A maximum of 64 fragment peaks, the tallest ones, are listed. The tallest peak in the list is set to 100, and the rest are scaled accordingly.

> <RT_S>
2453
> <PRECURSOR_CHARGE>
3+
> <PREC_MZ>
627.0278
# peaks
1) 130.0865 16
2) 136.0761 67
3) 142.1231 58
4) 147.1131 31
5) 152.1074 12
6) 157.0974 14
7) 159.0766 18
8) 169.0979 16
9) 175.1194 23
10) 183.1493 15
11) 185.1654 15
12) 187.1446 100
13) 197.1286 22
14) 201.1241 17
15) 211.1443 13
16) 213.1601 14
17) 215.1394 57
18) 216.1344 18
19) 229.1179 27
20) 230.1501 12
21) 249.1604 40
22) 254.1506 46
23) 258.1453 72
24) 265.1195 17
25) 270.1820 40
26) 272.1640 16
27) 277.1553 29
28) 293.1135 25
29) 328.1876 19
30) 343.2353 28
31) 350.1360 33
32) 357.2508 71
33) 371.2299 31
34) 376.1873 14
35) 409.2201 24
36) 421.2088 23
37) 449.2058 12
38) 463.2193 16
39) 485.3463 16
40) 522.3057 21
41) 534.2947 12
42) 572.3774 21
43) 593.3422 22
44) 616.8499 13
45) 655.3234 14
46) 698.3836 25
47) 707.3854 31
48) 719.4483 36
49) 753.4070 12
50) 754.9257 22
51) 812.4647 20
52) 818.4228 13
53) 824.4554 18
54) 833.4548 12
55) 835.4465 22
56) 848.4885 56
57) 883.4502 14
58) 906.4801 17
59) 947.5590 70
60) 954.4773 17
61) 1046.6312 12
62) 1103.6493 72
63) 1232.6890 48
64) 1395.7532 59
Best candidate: ITGVIYEGVVEFSKPIK
Posterior probability: 99%
Elemental formula: C89H143N19O25 | Precursor error: +6.0 ppm | Intensity explained: 79%
Peak assignments: 130.0865 (y1-NH3); 136.0761 (imm. Y); 147.1131 (y1); 157.0974 (int(GV)); 159.0766 (int(TG)); 183.1493 (int(PI-CO)); 185.1654 (int(VI-CO)); 187.1446 (a2); 197.1286 (b2-H2O); 201.1241 (int(VE-CO)); 211.1443 (int(PI)); 213.1601 (int(VI)); 215.1394 (b2); 216.1344 (int(SK)); 229.1179 (int(VE)); 249.1604 (int(IY-CO)); 254.1506 (b3-H2O); 258.1453 (int(TGV)); 265.1195 (int(YE-CO)); 270.1820 (int(GVI)); 272.1640 (b3); 277.1553 (int(IY)); 293.1135 (int(YE)); 328.1876 (int(VVE)); 343.2353 (a4); 350.1360 (int(YEG)); 357.2508 (y3); 371.2299 (b4); 376.1873 (int(VEF)); 449.2058 (int(YEGV)); 463.2193 (int(IYEG)); 485.3463 (y4); 572.3774 (y5); 616.8499 (y11 2+); 698.3836 (y12 2+); 719.4483 (y6); 753.4070 (b14-NH3 2+); 754.9257 (y13 2+); 824.4554 (y15-NH3 2+); 848.4885 (y7); 947.5590 (y8); 1046.6312 (y9); 1103.6493 (y10); 1232.6890 (y11); 1395.7532 (y12)

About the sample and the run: Six edible insect species were profiled by nanoflow LC-MS/MS to build homology-based protein databases and detect allergens. The design compares species rather than treatments. Sample details: material: dried whole insect powder. Digestion of the proteins employed trypsin. Mass spectrometer used: Q Exactive HF.